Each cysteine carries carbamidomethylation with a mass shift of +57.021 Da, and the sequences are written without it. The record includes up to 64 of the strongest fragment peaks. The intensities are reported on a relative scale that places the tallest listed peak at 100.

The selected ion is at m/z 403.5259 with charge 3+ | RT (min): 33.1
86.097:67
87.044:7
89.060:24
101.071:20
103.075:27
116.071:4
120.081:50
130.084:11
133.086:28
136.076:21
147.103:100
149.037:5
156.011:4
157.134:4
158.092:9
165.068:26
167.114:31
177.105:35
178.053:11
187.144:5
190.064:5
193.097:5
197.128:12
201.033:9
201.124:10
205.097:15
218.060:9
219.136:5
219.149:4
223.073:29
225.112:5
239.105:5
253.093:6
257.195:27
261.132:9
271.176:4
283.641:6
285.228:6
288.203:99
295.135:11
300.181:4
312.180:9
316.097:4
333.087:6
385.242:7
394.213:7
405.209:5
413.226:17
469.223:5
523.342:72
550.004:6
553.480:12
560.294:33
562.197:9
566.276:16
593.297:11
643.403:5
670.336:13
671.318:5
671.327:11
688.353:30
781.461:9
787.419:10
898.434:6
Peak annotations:
312.180  y2
413.226  y3
560.294  y4
688.353  y5
787.419  y6
394.213  y6++
218.060  b2
158.092  y1-NH3
670.336  y5-H2O
671.327  y5-NH3
190.064  a2
101.071  Imm-Q
120.081  Imm-F
Peptide matches: {"GCGFVQFTHR": "almost certain, 99%"}
Modifications: only the fixed ones; Matched intensity: 20%; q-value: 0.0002; Observed mass: 1207.556 Da; Order taken from the database: G1-C2, G3-F4, H9-R10

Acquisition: Protonema extracts; anti-GFP (GFP-Trap) immunoprecipitation of Citrine-tagged AARE; SDS-PAGE band excision or on-bead trypsin digestion, C18 StageTips; nanoLC-MS/MS on Orbitrap Q Exactive Plus; Mascot and MaxQuant label-free quantification. Conditions of this sample: organism: Physcomitrella patens. Enzyme used for proteolysis: trypsin.